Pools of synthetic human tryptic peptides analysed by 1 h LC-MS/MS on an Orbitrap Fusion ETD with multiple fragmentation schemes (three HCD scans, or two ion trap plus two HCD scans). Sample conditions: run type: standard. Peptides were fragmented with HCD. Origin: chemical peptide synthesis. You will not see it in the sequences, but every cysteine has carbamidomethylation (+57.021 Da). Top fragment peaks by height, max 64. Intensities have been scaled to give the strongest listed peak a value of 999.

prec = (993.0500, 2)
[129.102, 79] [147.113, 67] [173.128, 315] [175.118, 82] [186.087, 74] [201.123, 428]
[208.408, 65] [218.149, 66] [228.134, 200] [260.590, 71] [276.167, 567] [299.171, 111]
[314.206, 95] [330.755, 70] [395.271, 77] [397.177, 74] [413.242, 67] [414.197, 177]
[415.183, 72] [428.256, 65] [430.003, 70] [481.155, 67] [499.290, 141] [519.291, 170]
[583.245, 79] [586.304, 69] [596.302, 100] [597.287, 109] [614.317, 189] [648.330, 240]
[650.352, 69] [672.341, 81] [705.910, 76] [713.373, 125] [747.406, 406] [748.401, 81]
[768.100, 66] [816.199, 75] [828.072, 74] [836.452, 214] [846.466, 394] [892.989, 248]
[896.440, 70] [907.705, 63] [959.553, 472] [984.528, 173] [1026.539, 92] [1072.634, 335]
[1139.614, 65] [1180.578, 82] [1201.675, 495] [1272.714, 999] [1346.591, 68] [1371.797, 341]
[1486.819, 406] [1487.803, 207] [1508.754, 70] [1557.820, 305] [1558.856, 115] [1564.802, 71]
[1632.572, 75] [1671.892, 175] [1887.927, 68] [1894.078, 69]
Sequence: SILNADVAELLVVEKDTR [99%]
Molecular formula: C86H149N23O30
Explained intensity: 79%
Cleavages seen: 15 of 17
Residues whose order the peaks leave open: S1-I2, K15-D16
Peaks accounted for: 173.13 (a2), 175.12 (y1), 186.09 (internal-NA), 201.12 (b2), 228.13 (internal-LN), 276.17 (y2), 299.17 (internal-LNA), 314.21 (b3), 413.24 (internal-VAEL), 414.20 (internal-LNAD), 415.18 (internal-DVAE), 428.26 (b4), 499.29 (b5), 519.29 (y4), 596.30 (b6-18), 597.29 (b6-17), 614.32 (b6), 648.33 (y5), 713.37 (b7), 747.41 (y6), 836.45 (y15^2+), 846.47 (y7), 892.99 (y16^2+), 896.44 (b9-17), 959.55 (y8), 984.53 (parent-17^2+), 1026.54 (b10), 1072.63 (y9), 1139.61 (b11), 1201.68 (y10), 1272.71 (y11), 1371.80 (y12), 1486.82 (y13), 1557.82 (y14), 1671.89 (y15)